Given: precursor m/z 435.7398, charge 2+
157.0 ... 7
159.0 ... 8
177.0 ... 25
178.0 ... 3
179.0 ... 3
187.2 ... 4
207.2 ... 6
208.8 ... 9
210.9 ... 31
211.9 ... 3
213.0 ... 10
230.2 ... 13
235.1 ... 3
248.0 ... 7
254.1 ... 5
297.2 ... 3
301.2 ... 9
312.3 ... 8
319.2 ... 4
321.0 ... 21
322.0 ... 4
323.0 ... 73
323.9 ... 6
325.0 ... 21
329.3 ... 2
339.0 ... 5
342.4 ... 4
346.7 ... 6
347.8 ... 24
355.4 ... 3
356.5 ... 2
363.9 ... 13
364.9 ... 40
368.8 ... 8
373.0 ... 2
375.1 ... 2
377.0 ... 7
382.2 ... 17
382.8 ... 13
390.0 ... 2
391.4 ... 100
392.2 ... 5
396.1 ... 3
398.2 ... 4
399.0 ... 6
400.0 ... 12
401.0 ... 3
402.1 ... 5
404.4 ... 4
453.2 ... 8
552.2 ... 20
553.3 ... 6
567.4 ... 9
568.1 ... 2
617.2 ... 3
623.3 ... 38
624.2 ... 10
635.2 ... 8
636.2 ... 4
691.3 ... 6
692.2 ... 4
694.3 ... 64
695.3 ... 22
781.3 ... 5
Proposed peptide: RPAQVAASA
Confidence: 0.99
Mods: none
Monoisotopic mass: 869.4719 Da
Precursor error: -7.9 ppm
Protein match: Putrescine transport system permease protein PotI (spuH, Q88CK3)
Residues: 289-297
Neutral mass: 869.465 Da
Annotation:
* 159.0 = y2-H2O
* 177.0 = y2
* 248.0 = y3
* 254.1 = b2
* 297.2 = a3
* 301.2 = y4-H2O
* 312.3 = b6++
* 319.2 = y4
* 325.0 = b3
* 347.8 = b7++
* 391.4 = b8++
* 453.2 = b4
* 552.2 = b5
* 553.3 = b5 13C
* 617.2 = y7
* 623.3 = b6
* 624.2 = b6 13C
* 694.3 = b7
* 695.3 = b7 13C

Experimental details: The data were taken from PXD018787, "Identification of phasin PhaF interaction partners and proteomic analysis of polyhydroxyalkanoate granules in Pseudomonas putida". Organism of origin: Pseudomonas putida KT2440. Experimental condition: strain: KT2440; material: PHA granules; medium: M63 nitrogen-limited minimal medium with 15 mM sodium octanoate; time: 24 hours; extract: glycerol gradient granule isolation. Enzyme: trypsin. Spectra were recorded on LTQ Orbitrap Velos using CID fragmentation. Fragment masses are of low resolution, good to about 0.5 m/z.